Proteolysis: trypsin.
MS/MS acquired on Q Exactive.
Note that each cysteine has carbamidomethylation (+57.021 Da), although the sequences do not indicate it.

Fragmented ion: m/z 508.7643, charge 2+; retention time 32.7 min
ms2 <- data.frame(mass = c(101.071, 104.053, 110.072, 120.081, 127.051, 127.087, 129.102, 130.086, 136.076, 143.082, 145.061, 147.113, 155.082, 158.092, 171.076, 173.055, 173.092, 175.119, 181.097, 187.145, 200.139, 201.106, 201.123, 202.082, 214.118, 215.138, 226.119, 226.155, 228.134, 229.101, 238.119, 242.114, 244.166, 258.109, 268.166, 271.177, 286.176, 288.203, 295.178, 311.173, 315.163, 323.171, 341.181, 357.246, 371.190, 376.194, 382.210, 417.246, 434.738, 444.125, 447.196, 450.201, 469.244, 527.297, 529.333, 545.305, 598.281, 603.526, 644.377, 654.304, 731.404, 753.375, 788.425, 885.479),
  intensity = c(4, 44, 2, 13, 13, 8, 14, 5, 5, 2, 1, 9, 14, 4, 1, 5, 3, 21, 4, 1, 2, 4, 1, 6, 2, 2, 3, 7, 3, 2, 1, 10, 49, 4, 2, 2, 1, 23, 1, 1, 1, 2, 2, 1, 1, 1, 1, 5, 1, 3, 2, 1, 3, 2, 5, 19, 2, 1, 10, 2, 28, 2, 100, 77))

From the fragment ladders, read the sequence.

With m/z 508.7643 and charge 2+, the precursor has a neutral mass of 1015.514 Da.

y ladder (C-terminus first), start = water + proton (19.018):
y1 175.119: +156.101 = R
y2 288.203: +113.084 = L/I
y3 417.246: +129.043 = E
y4 545.305: +128.059 = Q
y5 644.377: +99.072 = V
y6 731.404: +87.027 = S
y7 788.425: +57.021 = G
y8 885.479: +97.054 = P
From: last y ion; to: whole peptide (MH+); difference: 131.04 = M

Assigned peptide MPGSVQEIR, theoretical mass 1015.512 Da. The ladders do not distinguish L from I.

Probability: 0.99
Interpreted peaks: {"Imm-Q": 101.071, "Imm-M": 104.053, "int. GS-H2O": 127.051, "int. PG-CO": 127.087, "int. GS": 145.061, "int. PG": 155.082, "y_1-NH3": 158.092, "y_1": 175.119, "int. VQ-CO": 200.139, "a_2": 201.106, "int. VQ": 228.134, "b_2": 229.101, "int. PGS": 242.114, "int. QE": 258.109, "y_2-NH3": 271.177, "y_2": 288.203, "int. PGSV": 341.181, "int. QEI": 371.190, "y_3": 417.246, "int. PGSVQ": 469.244, "y_4-H2O": 527.297, "y_4": 545.305, "int. PGSVQE": 598.281, "y_5": 644.377, "y_6": 731.404, "y_7": 788.425, "y_8": 885.479}